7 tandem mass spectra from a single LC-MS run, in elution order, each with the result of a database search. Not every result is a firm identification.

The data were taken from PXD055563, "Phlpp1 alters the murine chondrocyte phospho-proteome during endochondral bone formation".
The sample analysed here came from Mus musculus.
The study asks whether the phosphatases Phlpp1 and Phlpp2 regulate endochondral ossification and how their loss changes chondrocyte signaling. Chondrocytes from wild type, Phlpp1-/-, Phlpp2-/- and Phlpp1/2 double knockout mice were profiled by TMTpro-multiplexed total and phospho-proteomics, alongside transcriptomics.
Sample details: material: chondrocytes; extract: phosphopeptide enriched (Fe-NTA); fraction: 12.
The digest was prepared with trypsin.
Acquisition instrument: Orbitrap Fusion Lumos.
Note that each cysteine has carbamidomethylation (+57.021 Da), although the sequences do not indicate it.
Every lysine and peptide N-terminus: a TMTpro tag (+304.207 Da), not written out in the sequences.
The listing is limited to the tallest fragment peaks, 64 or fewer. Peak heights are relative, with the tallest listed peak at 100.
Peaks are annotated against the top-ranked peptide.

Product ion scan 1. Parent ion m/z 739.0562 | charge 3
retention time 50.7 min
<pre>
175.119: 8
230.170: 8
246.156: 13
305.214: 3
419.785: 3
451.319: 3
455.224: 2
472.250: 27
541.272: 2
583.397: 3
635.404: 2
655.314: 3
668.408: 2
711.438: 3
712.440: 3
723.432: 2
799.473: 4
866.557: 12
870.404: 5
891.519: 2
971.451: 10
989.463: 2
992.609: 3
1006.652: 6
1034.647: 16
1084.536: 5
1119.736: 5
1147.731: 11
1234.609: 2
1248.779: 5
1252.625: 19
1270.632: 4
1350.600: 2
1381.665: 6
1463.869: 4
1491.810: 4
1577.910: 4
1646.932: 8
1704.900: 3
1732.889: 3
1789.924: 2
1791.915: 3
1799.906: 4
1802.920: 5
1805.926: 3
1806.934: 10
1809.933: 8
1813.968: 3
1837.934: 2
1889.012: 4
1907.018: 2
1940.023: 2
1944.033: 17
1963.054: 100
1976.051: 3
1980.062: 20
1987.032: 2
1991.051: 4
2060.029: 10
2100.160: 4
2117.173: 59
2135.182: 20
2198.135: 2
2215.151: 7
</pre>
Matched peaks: {"2215.151": "p+", "799.473": "b5-H3PO4+", "305.214": "whole tag", "1805.926": "y15-H2O+", "451.319": "y1+", "891.519": "y7+", "723.432": "y5+"}
Proposed sequence: SAPRT[+79.9663]PAMQPAGSAGK (likely, 65%); alternatively S[+79.9663]APRTPAMQPAGSAGK (long shot, 25%)
Protein's organism: Mus musculus | Measured neutral mass: 2214.147 Da

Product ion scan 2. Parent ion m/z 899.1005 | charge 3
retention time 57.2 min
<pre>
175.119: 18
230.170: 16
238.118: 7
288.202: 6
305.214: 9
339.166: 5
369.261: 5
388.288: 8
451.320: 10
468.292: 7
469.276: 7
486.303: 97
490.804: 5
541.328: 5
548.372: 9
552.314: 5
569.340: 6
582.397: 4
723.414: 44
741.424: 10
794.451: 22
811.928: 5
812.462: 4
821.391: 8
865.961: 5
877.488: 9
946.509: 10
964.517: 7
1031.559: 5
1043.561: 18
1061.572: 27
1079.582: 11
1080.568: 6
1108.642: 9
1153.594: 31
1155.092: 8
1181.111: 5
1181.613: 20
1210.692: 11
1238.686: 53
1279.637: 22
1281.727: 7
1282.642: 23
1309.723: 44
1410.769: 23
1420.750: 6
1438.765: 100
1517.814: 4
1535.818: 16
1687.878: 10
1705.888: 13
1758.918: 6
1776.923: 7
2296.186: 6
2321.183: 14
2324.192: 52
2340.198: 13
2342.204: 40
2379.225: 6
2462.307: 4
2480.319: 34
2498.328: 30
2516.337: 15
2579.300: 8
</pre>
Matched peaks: {"1438.765": "b7+", "486.303": "y4+", "1238.686": "b5+", "1309.723": "b6+", "723.414": "y7-H3PO4+", "1410.769": "a7+", "794.451": "y8-H3PO4+", "175.119": "y1+", "1535.818": "b8+", "1705.888": "b10-H3PO4+", "1210.692": "a5+", "305.214": "whole tag", "821.391": "y7+", "469.276": "y4-NH3+", "468.292": "y4-H2O+", "1281.727": "a6+", "1776.923": "b11-H3PO4+", "1420.750": "b7-H2O+", "569.340": "y5-H3PO4+", "288.202": "y2+", "369.261": "b1++", "490.804": "b3++", "811.928": "b9++", "1517.814": "b8-H2O+"}
Proposed sequence: KENEEAEPST[+79.9663]APGT[+79.9663]PTLR (very likely, 85%); alternatively KENEEAEPS[+79.9663]TAPGT[+79.9663]PTLR (long shot, 10%)
Precursor error: -0.1 ppm | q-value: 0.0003 | Protein's organism: Mus musculus | Measured neutral mass: 2694.280 Da

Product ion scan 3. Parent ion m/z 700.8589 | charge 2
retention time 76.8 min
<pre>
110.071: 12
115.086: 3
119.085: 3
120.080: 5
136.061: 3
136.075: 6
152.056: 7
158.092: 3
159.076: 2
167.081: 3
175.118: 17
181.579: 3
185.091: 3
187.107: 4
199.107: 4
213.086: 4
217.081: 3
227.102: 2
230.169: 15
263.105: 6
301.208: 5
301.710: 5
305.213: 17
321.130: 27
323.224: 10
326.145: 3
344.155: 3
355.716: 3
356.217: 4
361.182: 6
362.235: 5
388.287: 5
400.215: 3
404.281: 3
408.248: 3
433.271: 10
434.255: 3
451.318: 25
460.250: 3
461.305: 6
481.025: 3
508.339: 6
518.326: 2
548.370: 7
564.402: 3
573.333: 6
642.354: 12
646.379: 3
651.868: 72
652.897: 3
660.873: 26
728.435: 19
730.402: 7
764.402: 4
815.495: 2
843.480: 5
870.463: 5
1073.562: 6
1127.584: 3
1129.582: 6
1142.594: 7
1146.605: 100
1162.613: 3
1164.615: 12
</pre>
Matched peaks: {"651.868": "p-H3PO4++", "305.213": "whole tag", "175.118": "y1+", "642.354": "y6-H3PO4+", "433.271": "b1+", "730.402": "b4-H3PO4+", "573.333": "y5+", "361.182": "y3+", "870.463": "y8-H3PO4+", "843.480": "b5-H3PO4+", "460.250": "y4+", "344.155": "y3-NH3+", "158.092": "y1-NH3+"}
Proposed sequence: QLDS[+79.9663]IVGER (near certain, 99%)
Precursor error: -0.0 ppm | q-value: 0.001 | Measured neutral mass: 1399.703 Da

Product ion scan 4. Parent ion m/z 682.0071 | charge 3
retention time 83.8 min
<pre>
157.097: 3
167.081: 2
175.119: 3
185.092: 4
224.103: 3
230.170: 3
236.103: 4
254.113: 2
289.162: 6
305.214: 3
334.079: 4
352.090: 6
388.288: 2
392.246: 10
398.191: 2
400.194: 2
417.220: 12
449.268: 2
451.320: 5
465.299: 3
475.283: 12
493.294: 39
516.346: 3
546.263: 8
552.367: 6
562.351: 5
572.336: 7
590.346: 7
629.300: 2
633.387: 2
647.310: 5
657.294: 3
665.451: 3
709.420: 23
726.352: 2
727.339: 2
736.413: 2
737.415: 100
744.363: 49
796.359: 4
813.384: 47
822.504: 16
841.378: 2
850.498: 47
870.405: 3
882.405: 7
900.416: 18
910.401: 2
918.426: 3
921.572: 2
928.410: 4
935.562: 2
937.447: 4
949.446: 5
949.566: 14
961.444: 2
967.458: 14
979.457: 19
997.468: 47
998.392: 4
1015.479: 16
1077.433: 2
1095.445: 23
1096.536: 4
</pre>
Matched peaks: {"737.415": "b4+", "744.363": "y7+", "813.384": "y8-H3PO4+", "850.498": "b5+", "997.468": "y10-H3PO4+", "493.294": "b2+", "709.420": "a4+", "1095.445": "y10+", "900.416": "y9-H3PO4+", "822.504": "a5+", "949.566": "b6+", "417.220": "y4+", "475.283": "b2-H2O+", "392.246": "b1+", "546.263": "y5+", "590.346": "b3+", "572.336": "b3-H2O+", "352.090": "PSS[+79.9663] internal", "289.162": "y3+", "562.351": "a3+", "647.310": "y6+", "185.092": "PS internal", "334.079": "PSS[+79.9663]-H2O internal", "998.392": "y9+", "1096.536": "y11-H3PO4+", "305.214": "whole tag", "465.299": "a2+", "157.097": "PS-CO internal", "175.119": "y1+", "1077.433": "y10-H2O+", "167.081": "PS-H2O internal", "400.194": "y4-NH3+", "726.352": "y7-H2O+", "921.572": "a6+", "629.300": "y6-H2O+", "727.339": "y7-NH3+"}
Proposed sequence: STPFIVPSS[+79.9663]PTEQGGR (near certain, 98%)
Precursor error: -0.2 ppm | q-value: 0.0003 | Measured neutral mass: 2042.999 Da

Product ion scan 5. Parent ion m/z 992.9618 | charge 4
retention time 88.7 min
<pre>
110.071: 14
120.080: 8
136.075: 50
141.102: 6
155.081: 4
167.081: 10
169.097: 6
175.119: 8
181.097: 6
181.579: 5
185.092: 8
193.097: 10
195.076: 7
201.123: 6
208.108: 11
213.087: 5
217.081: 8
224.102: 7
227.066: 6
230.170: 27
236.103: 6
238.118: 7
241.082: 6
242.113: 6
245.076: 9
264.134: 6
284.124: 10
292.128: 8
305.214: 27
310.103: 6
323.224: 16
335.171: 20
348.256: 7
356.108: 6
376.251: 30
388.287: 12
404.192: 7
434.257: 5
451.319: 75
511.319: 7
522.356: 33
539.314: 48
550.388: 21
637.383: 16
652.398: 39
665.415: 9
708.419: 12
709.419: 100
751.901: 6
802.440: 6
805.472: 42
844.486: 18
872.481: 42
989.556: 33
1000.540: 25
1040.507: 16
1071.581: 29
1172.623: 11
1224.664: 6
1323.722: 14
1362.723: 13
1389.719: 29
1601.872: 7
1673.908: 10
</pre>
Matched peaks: {"709.419": "b4+", "451.319": "y1+", "136.075": "immonium Y", "539.314": "b2+", "872.481": "b5+", "805.472": "y5+", "652.398": "b3+", "522.356": "y2+", "989.556": "y7+", "376.251": "b1+", "1071.581": "b7+", "305.214": "whole tag", "1000.540": "b6+", "844.486": "a5+", "637.383": "y3+", "1323.722": "y11-H3PO4+", "708.419": "y4+", "1172.623": "b8+", "284.124": "PAD internal", "167.081": "PS-H2O internal", "185.092": "PS internal", "292.128": "YQ internal", "348.256": "a1+", "511.319": "a2+", "224.102": "PSG-H2O internal", "264.134": "YQ-CO internal", "141.102": "PA-CO internal", "201.123": "SL internal", "242.113": "PSG internal", "169.097": "PA internal", "155.081": "PG internal"}
Proposed sequence: AYLGYQATPSGSSGSLSTSSSSS[+79.9663]PPGT[+79.9663]PSPADAK (long shot, 20%); alternatively AYLGYQATPS[+79.9663]GSSGSLSTSSSSSPPGT[+79.9663]PSPADAK (long shot, 5%); alternatively AYLGYQATPSGS[+79.9663]SGSLSTSSSSSPPGT[+79.9663]PSPADAK (long shot, 5%)
Measured neutral mass: 3967.818 Da

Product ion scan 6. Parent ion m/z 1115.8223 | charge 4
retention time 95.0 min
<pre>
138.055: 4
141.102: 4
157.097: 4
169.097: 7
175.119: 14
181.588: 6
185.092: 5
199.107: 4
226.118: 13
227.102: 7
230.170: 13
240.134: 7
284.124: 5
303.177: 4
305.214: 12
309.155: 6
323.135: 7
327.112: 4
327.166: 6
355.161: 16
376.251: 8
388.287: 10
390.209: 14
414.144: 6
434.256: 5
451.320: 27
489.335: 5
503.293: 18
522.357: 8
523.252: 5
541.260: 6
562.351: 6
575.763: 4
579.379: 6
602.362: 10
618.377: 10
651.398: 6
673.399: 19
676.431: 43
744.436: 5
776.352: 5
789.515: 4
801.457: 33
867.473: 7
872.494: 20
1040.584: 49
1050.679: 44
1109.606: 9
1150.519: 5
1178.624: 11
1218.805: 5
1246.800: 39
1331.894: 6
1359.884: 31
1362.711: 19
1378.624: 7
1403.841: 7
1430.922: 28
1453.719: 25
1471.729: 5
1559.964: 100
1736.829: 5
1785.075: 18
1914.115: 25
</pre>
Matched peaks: {"1559.964": "b9+", "1040.584": "y11+", "1050.679": "b4+", "1246.800": "b6+", "801.457": "y8+", "1359.884": "b7+", "1430.922": "b8+", "1914.115": "b12+", "1453.719": "y15-H3PO4+", "872.494": "y9+", "673.399": "y6+", "1785.075": "b11+", "503.293": "y4+", "355.161": "EPQ internal", "390.209": "y3+", "175.119": "y1+", "226.118": "PQ internal", "305.214": "whole tag", "602.362": "y5+", "618.377": "b3+", "1109.606": "y12-H3PO4+", "376.251": "b1+", "169.097": "PA internal", "240.134": "PAA internal", "227.102": "EP internal", "541.260": "PAASVD internal", "327.166": "PAAS internal", "1331.894": "a7+", "562.351": "EK internal", "776.352": "y15++", "1218.805": "a6+", "284.124": "GPE internal", "489.335": "b2+", "185.092": "PS internal", "523.252": "PQEPA internal", "1736.829": "y18-H3PO4+", "744.436": "y7+", "199.107": "EP-CO internal", "157.097": "PS-CO internal", "303.177": "y2+", "141.102": "PA-CO internal"}
Proposed sequence: ALEKPVLAEPQEPAASVDTAGPEPSCS[+79.9663]PAAGAAVLSQR (very likely, 95%)
Precursor error: +0.2 ppm | Protein's organism: Mus musculus | Measured neutral mass: 4459.260 Da

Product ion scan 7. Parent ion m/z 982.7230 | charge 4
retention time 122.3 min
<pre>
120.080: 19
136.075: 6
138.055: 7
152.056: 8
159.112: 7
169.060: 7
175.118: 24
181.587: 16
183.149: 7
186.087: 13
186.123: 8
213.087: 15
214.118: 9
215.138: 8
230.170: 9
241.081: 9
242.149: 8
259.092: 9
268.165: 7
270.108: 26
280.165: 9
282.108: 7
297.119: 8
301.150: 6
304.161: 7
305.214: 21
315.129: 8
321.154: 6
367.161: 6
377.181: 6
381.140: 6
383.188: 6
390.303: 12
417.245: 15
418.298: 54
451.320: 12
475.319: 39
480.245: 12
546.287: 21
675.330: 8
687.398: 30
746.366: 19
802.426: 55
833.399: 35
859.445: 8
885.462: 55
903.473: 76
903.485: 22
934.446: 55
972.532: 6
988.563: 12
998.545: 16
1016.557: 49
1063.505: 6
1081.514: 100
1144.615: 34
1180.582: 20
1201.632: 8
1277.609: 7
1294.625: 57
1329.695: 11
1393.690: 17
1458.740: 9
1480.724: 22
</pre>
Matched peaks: {"1081.514": "y9+", "903.473": "b6+", "1294.625": "y11+", "802.426": "b5+", "934.446": "y8+", "885.462": "b6-H2O+", "418.298": "b1+", "1016.557": "b7+", "475.319": "b2+", "833.399": "y7+", "1144.615": "b8+", "687.398": "b4+", "270.108": "GPD internal", "175.118": "y1+", "1480.724": "y13+", "546.287": "y4+", "305.214": "whole tag", "1180.582": "y10+", "120.080": "immonium F", "746.366": "y6+", "1393.690": "y12+", "998.545": "b7-H2O+", "213.087": "PD internal", "417.245": "y3+", "186.087": "QG internal", "390.303": "a1+", "480.245": "PDGPL internal", "988.563": "a7+", "1329.695": "b10+", "259.092": "EE internal", "241.081": "EE-H2O internal", "1458.740": "b11+", "214.118": "VN internal", "315.129": "GQE internal", "242.149": "LQ internal", "215.138": "TL internal", "675.330": "y5+", "297.119": "GQE-H2O internal", "1201.632": "b9+", "186.123": "VN-CO internal", "268.165": "GPL internal", "1277.609": "y11-NH3+", "304.161": "y2+", "301.150": "SVN internal", "367.161": "PDGP internal", "1063.505": "y9-H2O+"}
Proposed sequence: LGPDDTLQGQELS[+79.9663]TEPDGPLSVNVFTSAEELER (likely, 65%); alternatively LGPDDTLQGQELST[+79.9663]EPDGPLSVNVFTSAEELER (long shot, 30%)
Protein's organism: Mus musculus | Measured neutral mass: 3926.863 Da